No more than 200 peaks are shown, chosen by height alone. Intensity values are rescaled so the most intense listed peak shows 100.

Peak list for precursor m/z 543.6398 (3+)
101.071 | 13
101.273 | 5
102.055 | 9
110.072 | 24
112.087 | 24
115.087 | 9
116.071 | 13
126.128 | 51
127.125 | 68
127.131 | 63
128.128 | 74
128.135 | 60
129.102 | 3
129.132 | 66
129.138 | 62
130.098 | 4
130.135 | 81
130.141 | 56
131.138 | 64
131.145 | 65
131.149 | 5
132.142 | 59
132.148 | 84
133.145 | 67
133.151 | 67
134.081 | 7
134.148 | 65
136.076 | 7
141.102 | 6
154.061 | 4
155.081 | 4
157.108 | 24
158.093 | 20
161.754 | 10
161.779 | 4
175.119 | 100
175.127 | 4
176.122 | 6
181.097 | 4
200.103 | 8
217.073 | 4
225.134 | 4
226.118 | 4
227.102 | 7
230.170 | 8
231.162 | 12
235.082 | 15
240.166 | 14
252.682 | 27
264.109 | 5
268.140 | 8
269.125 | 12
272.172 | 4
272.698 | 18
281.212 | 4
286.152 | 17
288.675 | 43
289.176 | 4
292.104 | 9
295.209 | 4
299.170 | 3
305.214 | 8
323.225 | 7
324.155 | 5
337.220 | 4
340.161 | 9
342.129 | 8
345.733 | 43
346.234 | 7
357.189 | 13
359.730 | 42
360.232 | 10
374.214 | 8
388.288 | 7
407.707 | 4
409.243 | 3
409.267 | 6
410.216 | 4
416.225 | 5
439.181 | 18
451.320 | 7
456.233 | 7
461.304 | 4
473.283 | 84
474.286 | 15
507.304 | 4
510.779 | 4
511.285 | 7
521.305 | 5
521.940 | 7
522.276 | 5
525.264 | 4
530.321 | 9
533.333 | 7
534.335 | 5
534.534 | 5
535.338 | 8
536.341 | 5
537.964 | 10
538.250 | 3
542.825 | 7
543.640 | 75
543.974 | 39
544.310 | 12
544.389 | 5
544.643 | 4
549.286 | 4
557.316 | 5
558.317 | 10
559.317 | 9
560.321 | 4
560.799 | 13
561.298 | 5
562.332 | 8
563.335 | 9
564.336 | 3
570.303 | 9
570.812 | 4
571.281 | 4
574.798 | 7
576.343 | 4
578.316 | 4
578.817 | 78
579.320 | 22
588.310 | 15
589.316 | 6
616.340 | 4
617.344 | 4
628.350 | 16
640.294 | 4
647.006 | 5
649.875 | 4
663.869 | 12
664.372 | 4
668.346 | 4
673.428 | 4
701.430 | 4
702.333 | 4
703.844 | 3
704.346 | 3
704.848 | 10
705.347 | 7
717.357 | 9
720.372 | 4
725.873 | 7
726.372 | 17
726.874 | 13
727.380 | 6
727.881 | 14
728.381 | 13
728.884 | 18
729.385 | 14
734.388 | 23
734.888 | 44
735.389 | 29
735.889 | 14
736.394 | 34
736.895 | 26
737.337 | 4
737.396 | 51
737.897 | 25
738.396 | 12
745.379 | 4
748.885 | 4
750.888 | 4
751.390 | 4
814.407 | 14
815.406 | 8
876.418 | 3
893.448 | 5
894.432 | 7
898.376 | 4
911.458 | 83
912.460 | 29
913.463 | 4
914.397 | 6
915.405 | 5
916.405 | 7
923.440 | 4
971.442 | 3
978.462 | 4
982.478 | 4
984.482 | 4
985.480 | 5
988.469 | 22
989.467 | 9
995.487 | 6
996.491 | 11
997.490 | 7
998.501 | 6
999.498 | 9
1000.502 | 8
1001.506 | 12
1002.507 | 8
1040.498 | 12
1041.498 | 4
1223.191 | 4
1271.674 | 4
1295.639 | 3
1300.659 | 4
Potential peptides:
* RK[+304.2071]EPPEDVAQR	very strong
Molecular formula: C63[13C]7H118N20[15N]2O22
Calculated monoisotopic mass: 1627.8967 Da
Precursor error: +0.6 ppm
Share of listed intensity explained: 63%
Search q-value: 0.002
From protein: tRNA (guanine(26)-N(2))-dimethyltransferase (TRMT1, Q9NXH9)
Residues: 587-597
Observed mass: 1627.898 Da
Order not shown by the fragments: R1-K2
Assignments: imm(Q) 101.071 | imm(E) 102.055 | imm(R-NH3) 112.087 | reporter 126.128 | reporter 127.125 | reporter 127.131 | reporter 128.128 | reporter 128.135 | reporter 129.132 | reporter 129.138 | reporter 130.135 | reporter 130.141 | reporter 131.138 | reporter 131.145 | reporter 131.149 | reporter 132.142 | reporter 132.148 | reporter 133.145 | reporter 133.151 | reporter 134.148 | y1-H2O 157.108 | y1-NH3 158.093 | y1 175.119 | y1 isotope 176.122 | y2-NH3 286.152 | b2++ 295.209 | int(VAQ) 299.170 | tag ion 305.214 | int(EPP) 324.155 | int(PED) 342.129 | y3-NH3 357.189 | b3++ 359.730 | b3++ isotope 360.232 | y3 374.214 | y7++ 407.707 | int(PPED) 439.181 | y8++ 456.233 | y4 473.283 | y4 isotope 474.286 | b6++ 521.305 | p-NH3+++ 537.964 | int(PPEDV) 538.250 | p+++ 543.640 | p+++ isotope 543.974 | p+++ 2nd isotope 544.310 | p+++ 3rd isotope 544.643 | y5-H2O 570.303 | y5-NH3 571.281 | b7++ 578.817 | b7++ isotope 579.320 | y5 588.310 | y5 isotope 589.316 | b8++ 628.350 | int(PEDVAQ) 640.294 | b9++ 663.869 | b9++ isotope 664.372 | b3-NH3 701.430 | y6 717.357 | y7 814.407 | y7 isotope 815.406 | y8-H2O 893.448 | y8-NH3 894.432 | y8 911.458 | y8 isotope 912.460 | y8 2nd isotope 913.463 | y9 1040.498 | y9 isotope 1041.498

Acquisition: Organism: Homo sapiens. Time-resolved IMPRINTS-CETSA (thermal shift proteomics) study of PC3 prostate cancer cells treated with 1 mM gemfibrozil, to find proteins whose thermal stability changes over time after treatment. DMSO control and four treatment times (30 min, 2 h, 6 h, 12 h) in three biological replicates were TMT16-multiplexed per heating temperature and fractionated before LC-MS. Conditions of this sample: strain: PC3; fraction: 18. Proteins were cut into peptides with trypsin. Spectra were recorded on Q Exactive using HCD fragmentation.